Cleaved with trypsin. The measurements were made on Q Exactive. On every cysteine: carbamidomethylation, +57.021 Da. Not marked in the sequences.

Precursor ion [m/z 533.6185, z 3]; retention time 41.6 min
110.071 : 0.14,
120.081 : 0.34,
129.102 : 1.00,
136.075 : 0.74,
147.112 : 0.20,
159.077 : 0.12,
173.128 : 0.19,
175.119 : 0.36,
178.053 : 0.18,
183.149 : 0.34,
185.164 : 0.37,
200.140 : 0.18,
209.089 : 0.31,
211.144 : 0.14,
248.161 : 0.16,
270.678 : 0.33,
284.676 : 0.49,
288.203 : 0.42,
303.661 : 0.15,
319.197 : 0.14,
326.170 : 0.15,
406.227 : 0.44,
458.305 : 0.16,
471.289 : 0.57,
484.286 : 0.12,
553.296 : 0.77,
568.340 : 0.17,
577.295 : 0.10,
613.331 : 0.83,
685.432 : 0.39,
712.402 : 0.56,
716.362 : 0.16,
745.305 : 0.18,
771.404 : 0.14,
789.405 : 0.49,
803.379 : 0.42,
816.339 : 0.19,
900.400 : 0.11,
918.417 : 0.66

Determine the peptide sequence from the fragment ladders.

The precursor ion (m/z 533.6185, charge 3+) has a neutral mass of 1597.834 Da.

Reading the y ions from the C-terminus, with water plus a proton (19.018) as the start:
y1 147.112: +128.094 = K
y2 248.161: +101.049 = T
y3 319.197: +71.036 = A
y4 406.227: +87.030 = S
y5 553.296: +147.069 = F
y6 716.362: +163.066 = Y
y7 803.379: +87.017 = S
y8 918.417: +115.038 = D
How far from the last y ion to MH+? 680.42 = an unread stretch

We read the b series from the N-terminus, starting from a proton (1.007):
b2 200.140: +199.133 = a gap consistent with A + K
b? 471.289: +271.149 = an unread stretch
b? 568.340: +97.051 = P

Given the precursor mass, the b ion at 568.340 and the y ion at 918.417 break bonds that are 113.09 apart: L/I

Reading, N- to C-terminus: (199.133 Da)(271.149 Da)PLDSYFSATK (unresolved stretches are given as masses). L = Leu or Ile.

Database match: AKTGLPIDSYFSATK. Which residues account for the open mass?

The gap of 199.133 is AK, calculated 199.132.
The gap of 271.149 is TGL, calculated 271.153.
Calculated mass 1597.835 Da; observed 1597.834 Da.

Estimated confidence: 0.99
Annotation:
imm F	120.081
y1-H2O+	129.102
imm Y	136.075
y1+	147.112
internal TG	159.077
internal LP-CO	183.149
b2+	200.140
internal LP	211.144
y2+	248.161
b6++	284.676
y3+	319.197
internal PID	326.170
y4+	406.227
b5+	471.289
y5+	553.296
b6+	568.340
y6+	716.362
y7+	803.379
y8-H2O+	900.400
y8+	918.417